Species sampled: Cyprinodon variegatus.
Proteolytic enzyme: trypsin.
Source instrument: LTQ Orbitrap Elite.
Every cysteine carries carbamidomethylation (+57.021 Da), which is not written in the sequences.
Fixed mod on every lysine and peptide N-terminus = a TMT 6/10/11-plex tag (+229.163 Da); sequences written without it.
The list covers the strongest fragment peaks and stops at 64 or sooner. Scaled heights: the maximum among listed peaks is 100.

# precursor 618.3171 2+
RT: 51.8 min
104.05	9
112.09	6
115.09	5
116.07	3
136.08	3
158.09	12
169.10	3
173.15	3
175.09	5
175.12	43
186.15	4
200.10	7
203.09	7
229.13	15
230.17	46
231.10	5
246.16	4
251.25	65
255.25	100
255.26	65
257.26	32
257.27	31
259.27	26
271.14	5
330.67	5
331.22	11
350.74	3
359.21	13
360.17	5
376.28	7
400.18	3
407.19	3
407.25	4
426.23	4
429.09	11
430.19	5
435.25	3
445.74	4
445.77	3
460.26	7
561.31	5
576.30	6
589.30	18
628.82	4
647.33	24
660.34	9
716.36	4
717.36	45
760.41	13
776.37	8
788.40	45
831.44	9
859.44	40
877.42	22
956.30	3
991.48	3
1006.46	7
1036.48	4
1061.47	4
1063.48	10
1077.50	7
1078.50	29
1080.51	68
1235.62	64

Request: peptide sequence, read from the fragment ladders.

Charge 2+ and m/z 618.3171 put the neutral mass of the precursor at 1234.620 Da.

y series | from C-terminus | start H2O + H+ (19.018):
y1 175.12: +156.10 = R
y2 246.16: +71.04 = A
y? 576.30: +330.14 = unidentified residues
y? 647.33: +71.03 = A
y? 776.37: +129.04 = E
y? 877.42: +101.05 = T
Gap between the last y ion and the whole peptide (MH+): 358.21 = E with the terminal +229.16

b series (read from the N-terminus; start 1.007, a proton):
b1 359.21: +358.20 = E with the terminal +229.16
b2 460.26: +101.05 = T
b3 589.30: +129.04 = E
b4 660.34: +71.04 = A
b5 717.36: +57.02 = G
b6 788.40: +71.04 = A
b7 859.44: +71.04 = A
Taking water and the last b ion from MH+ leaves 358.18 = unidentified residues

From b 859.44, y 246.16 and the neutral mass: 131.03 = M

The matched peptide reads ETEAGAAMAR and has a calculated mass of 1234.618 Da.

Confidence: 0.99
Peak labels:
1235.62	prec
230.17	whole tag
788.40	b6
717.36	b5
175.12	y1
859.44	b7
647.33	y7
877.42	y9
589.30	b3
229.13	y2-NH3
760.41	a6
359.21	b1
158.09	y1-NH3
331.22	a1
831.44	a7
104.05	imm M
660.34	b4
776.37	y8
460.26	b2
200.10	int AGA
112.09	imm R-NH3
576.30	y6
271.14	int AGAA
360.17	y3-NH3
561.31	a3
246.16	y2